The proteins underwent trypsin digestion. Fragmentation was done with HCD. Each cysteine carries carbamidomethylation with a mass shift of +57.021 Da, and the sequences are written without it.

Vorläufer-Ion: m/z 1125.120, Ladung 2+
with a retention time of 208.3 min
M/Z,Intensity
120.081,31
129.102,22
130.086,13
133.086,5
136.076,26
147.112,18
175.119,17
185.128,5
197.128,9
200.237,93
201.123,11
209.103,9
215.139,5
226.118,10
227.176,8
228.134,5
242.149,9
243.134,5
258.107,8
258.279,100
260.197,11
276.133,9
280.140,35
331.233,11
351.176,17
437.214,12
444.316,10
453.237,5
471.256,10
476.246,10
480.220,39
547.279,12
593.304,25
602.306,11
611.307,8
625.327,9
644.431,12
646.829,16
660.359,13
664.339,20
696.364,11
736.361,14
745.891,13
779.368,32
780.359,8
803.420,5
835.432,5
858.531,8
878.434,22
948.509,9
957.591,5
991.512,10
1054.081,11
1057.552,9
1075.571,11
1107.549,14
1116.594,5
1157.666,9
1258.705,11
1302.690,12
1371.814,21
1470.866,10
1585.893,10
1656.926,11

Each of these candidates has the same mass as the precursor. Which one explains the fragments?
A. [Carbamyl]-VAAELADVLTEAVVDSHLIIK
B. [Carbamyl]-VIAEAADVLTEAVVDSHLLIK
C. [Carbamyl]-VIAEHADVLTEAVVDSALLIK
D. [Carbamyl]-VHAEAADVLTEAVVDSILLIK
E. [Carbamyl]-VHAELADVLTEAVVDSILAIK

(E)
Matched b and y ions per candidate: 3 for A, 3 for B, 22 for C, 6 for D and 27 for E.

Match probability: 99%
Peak annotations: y1-H2O (129.102), y1-NH3 (130.086), y1 (147.112), internal LA (185.128), internal LT-H2O (197.128), internal SI (201.123), internal HA (209.103), internal LT (215.139), internal IL (227.176), internal EL (243.134), y2 (260.197), b2 (280.140), y3 (331.233), b3 (351.176), y4 (444.316), b4 (480.220), b5 (593.304), b11-H2O 2+ (602.306), b11 2+ (611.307), y6 (644.431), b12 2+ (646.829), b6 (664.339), b13 2+ (696.364), b14 2+ (745.891), b7 (779.368), b15 2+ (803.420), y8 (858.531), b8 (878.434), y9 (957.591), b9 (991.512), y20 2+ (1054.081), precursor-NH3 2+ (1116.594), y11 (1157.666), y12 (1258.705), y13 (1371.814), y14 (1470.866), y15 (1585.893), y16 (1656.926)